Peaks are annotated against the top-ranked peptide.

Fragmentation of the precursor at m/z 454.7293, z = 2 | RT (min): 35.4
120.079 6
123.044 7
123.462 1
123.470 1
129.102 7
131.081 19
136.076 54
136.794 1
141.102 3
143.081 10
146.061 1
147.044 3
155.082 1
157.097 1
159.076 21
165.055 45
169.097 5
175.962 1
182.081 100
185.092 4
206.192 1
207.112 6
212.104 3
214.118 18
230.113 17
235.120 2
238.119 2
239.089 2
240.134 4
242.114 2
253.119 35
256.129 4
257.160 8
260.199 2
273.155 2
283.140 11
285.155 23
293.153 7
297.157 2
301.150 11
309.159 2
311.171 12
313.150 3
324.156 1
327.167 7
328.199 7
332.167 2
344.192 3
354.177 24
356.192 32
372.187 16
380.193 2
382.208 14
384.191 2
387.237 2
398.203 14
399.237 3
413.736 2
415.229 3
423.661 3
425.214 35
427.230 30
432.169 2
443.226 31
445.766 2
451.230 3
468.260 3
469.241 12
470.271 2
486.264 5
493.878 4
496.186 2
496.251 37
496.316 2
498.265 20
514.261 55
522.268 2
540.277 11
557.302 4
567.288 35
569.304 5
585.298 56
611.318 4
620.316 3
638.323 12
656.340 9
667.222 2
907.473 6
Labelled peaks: 182.081 = y1, 253.119 = y2, 324.156 = y3, 159.076 = b2, 230.113 = b3, 301.150 = b4, 372.187 = b5, 443.226 = b6, 514.261 = b7, 585.298 = b8, 656.340 = b9, 212.104 = b3-H2O, 283.140 = b4-H2O, 354.177 = b5-H2O, 425.214 = b6-H2O, 496.251 = b7-H2O, 567.288 = b8-H2O, 638.323 = b9-H2O, 131.081 = a2, 273.155 = a4, 344.192 = a5, 415.229 = a6, 486.264 = a7, 557.302 = a8, 143.081 = internal AA, 214.118 = internal AAA, 285.155 = internal AAAA, 136.076 = Imm-Y
Peptide candidates: {"SAAAAAAAAAY": "secure"}
PTMs: none
Bonds covered: 9 of 10
Protein: Transducin-like enhancer protein 3 (TLE3, Q04726)
Location: 400-410
Protein's organism: Homo sapiens
Observed mass: 907.444 Da

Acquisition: Derived from Homo sapiens. The experiment did not involve protease digestion of the sample. Spectrometer: Q Exactive.